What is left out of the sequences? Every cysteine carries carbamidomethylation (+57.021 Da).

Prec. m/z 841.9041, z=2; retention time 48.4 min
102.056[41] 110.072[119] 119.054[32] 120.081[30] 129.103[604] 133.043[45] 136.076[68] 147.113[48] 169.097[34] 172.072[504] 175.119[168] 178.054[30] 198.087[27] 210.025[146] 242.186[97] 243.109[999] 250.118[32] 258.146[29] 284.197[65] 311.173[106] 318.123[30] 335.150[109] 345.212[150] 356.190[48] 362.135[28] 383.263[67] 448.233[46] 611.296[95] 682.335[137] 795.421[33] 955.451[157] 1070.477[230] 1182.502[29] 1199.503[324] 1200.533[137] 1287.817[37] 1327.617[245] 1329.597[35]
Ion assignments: 175.12 (y1+); 335.15 (y2+); 448.23 (y3+); 611.30 (y4+); 682.34 (y5+); 795.42 (y6+); 955.45 (y7+); 1070.48 (y8+); 1327.62 (y10+); 172.07 (b2+); 243.11 (b3+); 356.19 (b4+); 318.12 (y2-NH3+); 1182.50 (y9-NH3+); 242.19 (int LK); 258.15 (int KE); 102.06 (imm E); 133.04 (imm C(cam)); 136.08 (imm Y)
Possible identities:
* GNALKEDCIAYICR [99%]
Mods: only the fixed ones; Elemental formula: C70H115N21O23S2; Monoisotopic mass: 1681.7916 Da; Mass error: +1.2 ppm; Backbone bonds with an ion: 11 of 13; From protein: Misshapen-like kinase 1 (MINK1, Q8N4C8); Organism: Homo sapiens; Measured neutral mass: 1681.794 Da

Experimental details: Sample: Homo sapiens. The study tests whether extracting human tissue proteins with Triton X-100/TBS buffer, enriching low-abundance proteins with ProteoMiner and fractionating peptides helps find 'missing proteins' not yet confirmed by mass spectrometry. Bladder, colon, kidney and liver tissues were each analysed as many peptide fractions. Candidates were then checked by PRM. The sample: material: colon tissue; method: LC-MS/MS, Q Exactive HF. The enzyme used for digestion was trypsin. The method of fragmentation was HCD.